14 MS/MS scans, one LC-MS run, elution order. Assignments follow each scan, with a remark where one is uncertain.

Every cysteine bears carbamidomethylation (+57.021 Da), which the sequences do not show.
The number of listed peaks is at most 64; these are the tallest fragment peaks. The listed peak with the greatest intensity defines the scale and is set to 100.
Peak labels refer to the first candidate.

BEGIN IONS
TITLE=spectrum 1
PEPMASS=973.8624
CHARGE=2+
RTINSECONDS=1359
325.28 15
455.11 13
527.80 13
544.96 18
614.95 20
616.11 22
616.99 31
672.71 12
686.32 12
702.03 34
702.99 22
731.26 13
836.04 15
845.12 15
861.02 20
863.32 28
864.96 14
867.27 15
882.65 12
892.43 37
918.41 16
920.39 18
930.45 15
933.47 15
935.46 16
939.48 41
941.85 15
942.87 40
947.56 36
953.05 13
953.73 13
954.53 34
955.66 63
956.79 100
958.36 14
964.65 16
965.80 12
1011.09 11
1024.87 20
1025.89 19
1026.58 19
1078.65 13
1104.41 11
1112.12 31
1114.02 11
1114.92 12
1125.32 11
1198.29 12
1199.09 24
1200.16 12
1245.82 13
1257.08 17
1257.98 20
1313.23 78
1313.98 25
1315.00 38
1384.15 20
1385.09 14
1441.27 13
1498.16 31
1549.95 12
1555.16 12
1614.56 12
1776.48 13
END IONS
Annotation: -
Proposed peptide: no reliable match
Measured neutral mass: 1945.710 Da

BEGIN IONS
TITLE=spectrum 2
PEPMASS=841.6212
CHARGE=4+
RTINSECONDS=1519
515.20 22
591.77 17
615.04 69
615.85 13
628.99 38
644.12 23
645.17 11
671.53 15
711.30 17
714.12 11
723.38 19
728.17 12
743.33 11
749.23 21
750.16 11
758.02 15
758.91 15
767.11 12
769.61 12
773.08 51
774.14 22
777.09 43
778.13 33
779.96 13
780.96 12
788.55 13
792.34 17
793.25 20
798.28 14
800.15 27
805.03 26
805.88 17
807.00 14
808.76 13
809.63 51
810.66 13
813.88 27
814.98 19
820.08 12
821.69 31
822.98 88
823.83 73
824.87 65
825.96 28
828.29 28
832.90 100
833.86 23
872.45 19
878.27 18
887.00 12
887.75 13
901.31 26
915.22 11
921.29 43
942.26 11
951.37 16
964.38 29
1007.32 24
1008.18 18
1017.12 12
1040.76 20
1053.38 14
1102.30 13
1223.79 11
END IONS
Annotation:
mz,ion
813.88,y17(2+)
921.29,y19(2+)
615.04,y19(3+)
1017.12,b21(2+)
Proposed peptide: SPTGAASSSEVQMSDSQSAHSSQSESVHASGSGAK, probability 0.40
Measured neutral mass: 3362.456 Da

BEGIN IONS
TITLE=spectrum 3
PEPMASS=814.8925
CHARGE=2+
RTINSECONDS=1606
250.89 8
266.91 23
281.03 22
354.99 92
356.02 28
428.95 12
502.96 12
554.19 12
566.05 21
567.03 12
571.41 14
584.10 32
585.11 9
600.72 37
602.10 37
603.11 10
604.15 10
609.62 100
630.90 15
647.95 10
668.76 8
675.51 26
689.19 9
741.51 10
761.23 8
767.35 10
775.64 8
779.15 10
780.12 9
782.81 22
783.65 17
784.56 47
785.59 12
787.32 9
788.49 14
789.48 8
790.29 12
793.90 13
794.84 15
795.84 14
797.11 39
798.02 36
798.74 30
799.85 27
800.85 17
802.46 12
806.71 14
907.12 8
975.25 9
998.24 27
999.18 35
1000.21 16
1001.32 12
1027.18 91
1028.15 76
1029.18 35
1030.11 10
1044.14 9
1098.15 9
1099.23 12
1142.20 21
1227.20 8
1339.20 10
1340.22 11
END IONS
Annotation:
mz,ion
1027.18,y9
602.10,b7
584.10,b7-H2O
585.11,b7-H2O+i
603.11,b7+i
1028.15,y9+i
Proposed peptide: STAAAEAPPENSIQDK, probability 0.55
Measured neutral mass: 1627.770 Da

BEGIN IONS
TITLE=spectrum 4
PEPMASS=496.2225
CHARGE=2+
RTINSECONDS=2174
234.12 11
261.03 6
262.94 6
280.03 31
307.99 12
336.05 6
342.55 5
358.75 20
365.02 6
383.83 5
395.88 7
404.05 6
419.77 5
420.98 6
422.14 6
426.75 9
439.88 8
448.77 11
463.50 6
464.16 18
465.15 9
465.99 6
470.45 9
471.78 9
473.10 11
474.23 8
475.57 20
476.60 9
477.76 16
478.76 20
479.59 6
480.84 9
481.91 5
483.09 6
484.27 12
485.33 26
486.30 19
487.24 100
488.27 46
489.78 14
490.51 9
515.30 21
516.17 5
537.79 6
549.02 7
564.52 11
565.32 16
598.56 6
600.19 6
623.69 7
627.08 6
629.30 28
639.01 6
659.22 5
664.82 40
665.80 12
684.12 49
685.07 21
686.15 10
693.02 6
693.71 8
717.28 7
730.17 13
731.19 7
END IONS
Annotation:
mz,ion
234.12,y2
464.16,y4
684.12,y6
307.99,b2
365.02,b3
659.22,b5
280.03,a2
487.24,p-H2O(2+)
685.07,y6+i
Proposed peptide: CFGYMVSK, probability 0.50
Measured neutral mass: 990.430 Da

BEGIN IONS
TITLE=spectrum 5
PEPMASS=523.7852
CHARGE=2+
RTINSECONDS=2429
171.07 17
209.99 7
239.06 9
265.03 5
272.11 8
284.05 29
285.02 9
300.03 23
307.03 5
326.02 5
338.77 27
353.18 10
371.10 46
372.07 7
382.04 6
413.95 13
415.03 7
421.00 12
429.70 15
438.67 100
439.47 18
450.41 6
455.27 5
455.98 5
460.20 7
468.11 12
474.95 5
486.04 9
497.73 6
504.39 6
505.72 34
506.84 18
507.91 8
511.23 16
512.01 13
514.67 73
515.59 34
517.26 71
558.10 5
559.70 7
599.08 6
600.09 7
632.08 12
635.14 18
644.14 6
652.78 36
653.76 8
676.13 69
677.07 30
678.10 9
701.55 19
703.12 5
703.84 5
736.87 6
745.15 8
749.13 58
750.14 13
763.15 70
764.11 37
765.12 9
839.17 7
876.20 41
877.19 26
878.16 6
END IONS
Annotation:
mz,ion
676.13,y5
338.77,y5(2+)
763.15,y6
382.04,y6(2+)
876.20,y7
438.67,y7(2+)
171.07,b2
284.05,b3
371.10,b4
468.11,b5
745.15,y6-H2O
353.18,b4-H2O
514.67,p-H2O(2+)
372.07,b4+i
677.07,y5+i
764.11,y6+i
877.19,y7+i
Proposed peptide: AVLSPEQFR, probability 0.60
Measured neutral mass: 1045.556 Da

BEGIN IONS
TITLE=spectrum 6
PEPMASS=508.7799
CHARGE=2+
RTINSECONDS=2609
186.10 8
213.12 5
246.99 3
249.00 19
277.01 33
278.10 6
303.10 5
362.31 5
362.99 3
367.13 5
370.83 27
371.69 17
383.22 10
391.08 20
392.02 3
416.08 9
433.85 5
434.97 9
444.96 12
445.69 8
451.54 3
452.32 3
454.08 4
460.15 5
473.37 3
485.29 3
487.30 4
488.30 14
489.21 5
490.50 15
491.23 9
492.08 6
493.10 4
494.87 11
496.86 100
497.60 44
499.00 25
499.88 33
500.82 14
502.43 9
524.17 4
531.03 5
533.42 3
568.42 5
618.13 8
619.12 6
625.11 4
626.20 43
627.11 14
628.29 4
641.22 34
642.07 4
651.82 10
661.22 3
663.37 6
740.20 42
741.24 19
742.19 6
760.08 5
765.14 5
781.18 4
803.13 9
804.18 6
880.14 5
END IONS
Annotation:
mz,ion
303.10,y2
416.08,y3
626.20,y5
740.20,y6
370.83,y6(2+)
434.97,y7(2+)
277.01,b2
391.08,b3
488.30,b4
249.00,a2
362.99,a3
499.88,p-H2O(2+)
392.02,b3+i
489.21,b4+i
627.11,y5+i
741.24,y6+i
Proposed peptide: FENPILQR, probability 0.80
Measured neutral mass: 1015.545 Da

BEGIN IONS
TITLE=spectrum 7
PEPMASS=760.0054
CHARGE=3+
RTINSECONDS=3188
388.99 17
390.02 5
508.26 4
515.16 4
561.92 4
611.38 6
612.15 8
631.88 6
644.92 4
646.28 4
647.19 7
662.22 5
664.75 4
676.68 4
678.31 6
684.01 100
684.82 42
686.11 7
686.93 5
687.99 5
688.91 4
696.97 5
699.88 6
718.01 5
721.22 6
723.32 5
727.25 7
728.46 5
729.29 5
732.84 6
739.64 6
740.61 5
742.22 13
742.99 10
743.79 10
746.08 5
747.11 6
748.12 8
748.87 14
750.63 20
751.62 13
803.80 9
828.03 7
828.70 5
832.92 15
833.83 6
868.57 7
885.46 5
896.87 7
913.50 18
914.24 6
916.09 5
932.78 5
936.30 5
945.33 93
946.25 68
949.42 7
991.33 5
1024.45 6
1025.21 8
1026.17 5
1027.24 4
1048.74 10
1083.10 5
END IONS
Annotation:
mz,ion
686.11,y5
832.92,y13(2+)
896.87,y15(2+)
684.01,y17(3+)
388.99,y3 or b3
945.33,y16(2+) or b16(2+)
Proposed peptide: LDCPGASDAQIWYDHCTIR, probability 0.80
Measured neutral mass: 2276.994 Da

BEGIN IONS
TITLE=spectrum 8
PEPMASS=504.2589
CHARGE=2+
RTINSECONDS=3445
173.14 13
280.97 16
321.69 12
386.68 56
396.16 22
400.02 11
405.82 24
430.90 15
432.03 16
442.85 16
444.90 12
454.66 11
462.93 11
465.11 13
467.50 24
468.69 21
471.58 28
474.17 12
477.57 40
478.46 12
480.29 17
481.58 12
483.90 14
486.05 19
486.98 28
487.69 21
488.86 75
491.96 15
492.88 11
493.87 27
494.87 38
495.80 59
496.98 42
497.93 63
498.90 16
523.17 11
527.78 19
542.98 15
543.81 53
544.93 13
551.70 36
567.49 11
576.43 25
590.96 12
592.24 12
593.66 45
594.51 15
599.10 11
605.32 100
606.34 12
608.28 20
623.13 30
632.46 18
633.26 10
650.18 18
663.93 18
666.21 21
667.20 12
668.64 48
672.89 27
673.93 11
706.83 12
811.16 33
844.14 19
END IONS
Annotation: -
Proposed peptide: not identified
Measured neutral mass: 1006.503 Da

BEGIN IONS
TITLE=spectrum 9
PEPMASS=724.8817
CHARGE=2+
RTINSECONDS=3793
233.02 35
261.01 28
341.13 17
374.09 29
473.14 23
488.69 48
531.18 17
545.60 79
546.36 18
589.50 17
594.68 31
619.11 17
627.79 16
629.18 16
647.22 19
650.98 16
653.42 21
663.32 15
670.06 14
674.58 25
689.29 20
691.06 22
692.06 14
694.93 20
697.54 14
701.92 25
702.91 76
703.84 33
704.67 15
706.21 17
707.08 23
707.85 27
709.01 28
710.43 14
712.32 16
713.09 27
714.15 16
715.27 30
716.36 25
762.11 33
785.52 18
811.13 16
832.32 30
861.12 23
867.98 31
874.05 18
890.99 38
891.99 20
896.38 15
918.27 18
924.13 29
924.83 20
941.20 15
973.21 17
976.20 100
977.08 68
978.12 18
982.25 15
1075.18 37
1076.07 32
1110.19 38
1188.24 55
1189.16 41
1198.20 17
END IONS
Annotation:
mz,ion
647.22,y5
762.11,y6
861.12,y7
976.20,y8
488.69,y8(2+)
1075.18,y9
1188.24,y10
594.68,y10(2+)
261.01,b2
374.09,b3
473.14,b4
629.18,y5-H2O
233.02,a2
977.08,y8+i
1076.07,y9+i
1189.16,y10+i
Proposed peptide: FILVDVDEEEIK, probability 0.80
Measured neutral mass: 1447.749 Da

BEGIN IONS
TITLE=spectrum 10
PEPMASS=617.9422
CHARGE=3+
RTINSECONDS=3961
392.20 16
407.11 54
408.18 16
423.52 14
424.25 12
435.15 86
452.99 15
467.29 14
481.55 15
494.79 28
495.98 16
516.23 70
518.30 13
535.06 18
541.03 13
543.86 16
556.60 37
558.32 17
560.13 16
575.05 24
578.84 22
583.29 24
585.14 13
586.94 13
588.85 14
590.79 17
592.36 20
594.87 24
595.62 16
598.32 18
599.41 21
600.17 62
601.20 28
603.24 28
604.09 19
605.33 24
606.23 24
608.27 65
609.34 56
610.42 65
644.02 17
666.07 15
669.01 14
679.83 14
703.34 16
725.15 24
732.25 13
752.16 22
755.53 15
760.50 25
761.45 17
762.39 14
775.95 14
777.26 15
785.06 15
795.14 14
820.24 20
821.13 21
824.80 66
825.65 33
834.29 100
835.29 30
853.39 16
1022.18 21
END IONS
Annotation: -
Proposed peptide: not identified
Measured neutral mass: 1850.805 Da

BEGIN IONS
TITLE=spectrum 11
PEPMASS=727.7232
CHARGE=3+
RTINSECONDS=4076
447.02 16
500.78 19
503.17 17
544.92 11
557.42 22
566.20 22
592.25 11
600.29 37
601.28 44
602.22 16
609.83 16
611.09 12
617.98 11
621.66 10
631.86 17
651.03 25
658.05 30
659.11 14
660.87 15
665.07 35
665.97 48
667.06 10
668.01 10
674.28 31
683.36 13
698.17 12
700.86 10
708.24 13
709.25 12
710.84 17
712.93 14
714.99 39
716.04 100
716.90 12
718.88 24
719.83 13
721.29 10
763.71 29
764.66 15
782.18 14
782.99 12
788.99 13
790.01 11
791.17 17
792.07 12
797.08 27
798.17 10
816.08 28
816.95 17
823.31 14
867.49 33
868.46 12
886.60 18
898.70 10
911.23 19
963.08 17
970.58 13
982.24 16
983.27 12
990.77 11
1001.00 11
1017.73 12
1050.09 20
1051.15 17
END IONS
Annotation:
mz,ion
600.29,y6
714.99,y7
816.08,y8
963.08,y9
1050.09,y10
566.20,b10(2+)
609.83,b11(2+)
683.36,b12(2+)
791.17,b14(2+)
982.24,b18(2+)
674.28,b12-H2O(2+)
1017.73,b19(2+) or y19-H2O(2+)
816.95,y8+i
1051.15,y10+i
Proposed peptide: QLGLEHVQILSFTDPDAVAK, probability 0.80
Measured neutral mass: 2180.148 Da

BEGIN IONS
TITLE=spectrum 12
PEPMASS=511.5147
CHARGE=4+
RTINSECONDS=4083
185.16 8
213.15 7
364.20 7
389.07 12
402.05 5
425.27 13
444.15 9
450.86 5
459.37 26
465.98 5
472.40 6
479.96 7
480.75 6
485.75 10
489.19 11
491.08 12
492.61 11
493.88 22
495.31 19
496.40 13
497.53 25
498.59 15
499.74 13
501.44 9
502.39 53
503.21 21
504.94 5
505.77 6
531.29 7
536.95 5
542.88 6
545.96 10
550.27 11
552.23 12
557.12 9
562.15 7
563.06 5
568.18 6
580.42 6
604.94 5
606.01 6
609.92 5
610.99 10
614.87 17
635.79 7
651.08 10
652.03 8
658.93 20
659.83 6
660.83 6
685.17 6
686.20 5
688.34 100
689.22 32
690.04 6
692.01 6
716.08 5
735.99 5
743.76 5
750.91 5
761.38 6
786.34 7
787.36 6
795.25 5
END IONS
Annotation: -
Proposed peptide: none found
Measured neutral mass: 2042.030 Da

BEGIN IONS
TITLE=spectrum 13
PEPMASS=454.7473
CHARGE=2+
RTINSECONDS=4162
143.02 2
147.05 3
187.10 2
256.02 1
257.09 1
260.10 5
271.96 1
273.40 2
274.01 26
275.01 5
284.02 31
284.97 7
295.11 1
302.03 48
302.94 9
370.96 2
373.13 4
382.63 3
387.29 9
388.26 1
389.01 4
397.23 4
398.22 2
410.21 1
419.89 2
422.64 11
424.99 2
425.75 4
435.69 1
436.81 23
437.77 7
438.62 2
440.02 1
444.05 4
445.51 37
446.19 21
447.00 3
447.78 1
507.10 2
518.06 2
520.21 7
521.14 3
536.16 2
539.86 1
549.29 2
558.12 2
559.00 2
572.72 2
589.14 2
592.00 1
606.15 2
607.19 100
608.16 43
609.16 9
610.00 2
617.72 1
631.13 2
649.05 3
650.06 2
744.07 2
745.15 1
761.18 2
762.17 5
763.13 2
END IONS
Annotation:
mz,ion
147.05,y1
260.10,y2
373.13,y3
520.21,y4
607.19,y5
397.23,y6(2+)
302.03,b2
389.01,b3
536.16,b4
649.05,b5
762.17,b6
284.02,b2-H2O
370.96,b3-H2O
518.06,b4-H2O
274.01,a2
445.51,p-H2O(2+)
608.16,y5+i
763.13,b6+i
Proposed peptide: DWSFILK, probability 0.90
Modifications: none | Theoretical neutral mass: 907.4804 Da | Measured neutral mass: 907.480 Da

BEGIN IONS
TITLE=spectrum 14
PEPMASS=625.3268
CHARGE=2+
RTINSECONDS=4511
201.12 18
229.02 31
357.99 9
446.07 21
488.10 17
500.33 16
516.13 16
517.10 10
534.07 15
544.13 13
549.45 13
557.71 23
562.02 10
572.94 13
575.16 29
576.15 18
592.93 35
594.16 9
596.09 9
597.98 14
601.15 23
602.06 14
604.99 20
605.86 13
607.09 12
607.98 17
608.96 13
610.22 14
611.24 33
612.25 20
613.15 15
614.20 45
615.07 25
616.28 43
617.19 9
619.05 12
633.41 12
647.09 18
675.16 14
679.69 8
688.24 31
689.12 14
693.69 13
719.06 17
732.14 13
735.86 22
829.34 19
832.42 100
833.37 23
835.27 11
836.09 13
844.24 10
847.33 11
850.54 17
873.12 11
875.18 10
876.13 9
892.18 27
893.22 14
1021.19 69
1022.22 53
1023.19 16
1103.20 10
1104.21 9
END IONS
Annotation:
mz,ion
446.07,y3
575.16,y4
688.24,y5
835.27,y6
892.18,y7
1021.19,y8
229.02,b2
357.99,b3
562.02,b5
675.16,b6
1103.20,b9
544.13,b5-H2O
616.28,p-H2O(2+)
689.12,y5+i
893.22,y7+i
1022.22,y8+i
1104.21,b9+i
Proposed peptide: VEEGFLEWLK, probability 0.98
Modifications: none | Theoretical neutral mass: 1248.6390 Da | Measured neutral mass: 1248.639 Da

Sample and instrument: Proteins were proteolysed with trypsin. Peptides were fragmented with CID. Fragments were measured at unit resolution, so match them within 0.5 m/z.